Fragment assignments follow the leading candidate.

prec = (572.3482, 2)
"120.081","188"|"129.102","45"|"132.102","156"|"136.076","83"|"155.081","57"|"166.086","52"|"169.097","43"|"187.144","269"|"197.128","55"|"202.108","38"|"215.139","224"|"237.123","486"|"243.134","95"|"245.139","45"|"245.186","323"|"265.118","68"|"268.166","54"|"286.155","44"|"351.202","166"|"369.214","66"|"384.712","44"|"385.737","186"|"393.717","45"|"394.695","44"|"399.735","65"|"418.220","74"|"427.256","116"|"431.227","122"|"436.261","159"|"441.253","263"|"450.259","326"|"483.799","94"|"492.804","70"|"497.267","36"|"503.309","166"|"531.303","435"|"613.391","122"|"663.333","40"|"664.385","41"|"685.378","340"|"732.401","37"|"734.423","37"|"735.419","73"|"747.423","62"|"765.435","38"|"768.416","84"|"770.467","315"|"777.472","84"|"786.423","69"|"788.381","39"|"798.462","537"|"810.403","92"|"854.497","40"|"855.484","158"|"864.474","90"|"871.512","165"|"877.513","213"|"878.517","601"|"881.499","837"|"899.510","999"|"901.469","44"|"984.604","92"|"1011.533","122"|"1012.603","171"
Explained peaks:
899.51,b8
881.50,b8-H2O
798.46,b7
531.30,b4
685.38,b6
450.26,b8++
245.19,y2
770.47,a7
187.14,IT-CO internal
441.25,b8-H2O++
215.14,IT internal
120.08,imm(F)
1012.60,b9
503.31,a4
871.51,a8
132.10,y1
613.39,y6
984.60,a9
418.22,b3
369.21,PGIT internal
399.74,b7++
155.08,PG internal
197.13,IT-H2O internal
268.17,IPG internal
Candidates, best first:
#1 FRNIPGITLL	almost certain, 99%
Modified residues: none; Monoisotopic mass: 1142.6812 Da; Error: +0.6 ppm; Intensity explained: 61%; Bond coverage: 6 of 9; From protein: Large ribosomal subunit protein uL4 (RPL4, P36578); Location: 221-230; Order not shown by the fragments: F1-N3, P5-G6

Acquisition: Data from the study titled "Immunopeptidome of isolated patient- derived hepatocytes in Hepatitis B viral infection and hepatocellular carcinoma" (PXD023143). In terms of species, the sample is from Homo sapiens. Protease treatment was omitted before the peptides were measured. Run on Orbitrap Fusion Lumos, fragmented with HCD.